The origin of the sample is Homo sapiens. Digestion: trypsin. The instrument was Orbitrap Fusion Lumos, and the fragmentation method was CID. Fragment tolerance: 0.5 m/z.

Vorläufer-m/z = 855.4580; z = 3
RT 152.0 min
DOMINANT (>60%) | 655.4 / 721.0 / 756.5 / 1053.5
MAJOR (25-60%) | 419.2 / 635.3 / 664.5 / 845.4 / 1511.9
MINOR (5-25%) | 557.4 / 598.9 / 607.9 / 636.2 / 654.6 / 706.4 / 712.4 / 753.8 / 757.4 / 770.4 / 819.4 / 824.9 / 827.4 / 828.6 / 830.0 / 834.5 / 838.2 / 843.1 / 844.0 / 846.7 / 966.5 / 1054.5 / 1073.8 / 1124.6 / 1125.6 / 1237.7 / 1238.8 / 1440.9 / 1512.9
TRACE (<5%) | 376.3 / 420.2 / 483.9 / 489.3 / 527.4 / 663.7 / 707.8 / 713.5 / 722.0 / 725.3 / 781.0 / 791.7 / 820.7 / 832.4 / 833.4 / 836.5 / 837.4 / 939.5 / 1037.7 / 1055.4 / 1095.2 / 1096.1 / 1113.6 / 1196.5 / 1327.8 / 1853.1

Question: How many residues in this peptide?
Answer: A total of 22 residues.

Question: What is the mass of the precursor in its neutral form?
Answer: 2563.352 Da, i.e. (m/z − 1.00728) × 3.

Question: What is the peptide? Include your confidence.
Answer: {"[+229.1629]-GAPAEDPVFTILAPEDPPVPFR": 0.99}

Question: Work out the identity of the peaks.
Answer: 419.2 y3, 420.2 y3 M+1, 527.4 y9 2+, 607.9 b10 2+, 655.4 b5 or b11-H2O 2+, 664.5 b11 2+, 712.4 y6, 713.5 y6 M+1, 721.0 b12 2+, 756.5 b13 2+, 770.4 b6, 827.4 y7, 939.5 y8-NH3, 966.5 b8, 1053.5 y9, 1054.5 y9 M+1, 1073.8 b19 2+, 1095.2 y20-H2O 2+, 1113.6 b9, 1124.6 y10, 1125.6 y10 M+1, 1196.5 b10-H2O, 1237.7 y11, 1238.8 y11 M+1, 1327.8 b11, 1440.9 b12, 1511.9 b13, 1512.9 b13 M+1, 1853.1 b16

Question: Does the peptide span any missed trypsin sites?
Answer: Missed cleavages: none.

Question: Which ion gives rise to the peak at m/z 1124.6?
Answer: m/z 1124.6 = y10; the last 10 residues (APEDPPVPFR), charge 1+.

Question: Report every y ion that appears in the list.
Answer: y3, y6, y7, y9, y10 and y11.

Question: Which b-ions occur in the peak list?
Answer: b6, b8, b9, b10, b11, b12, b13, b16 and b19.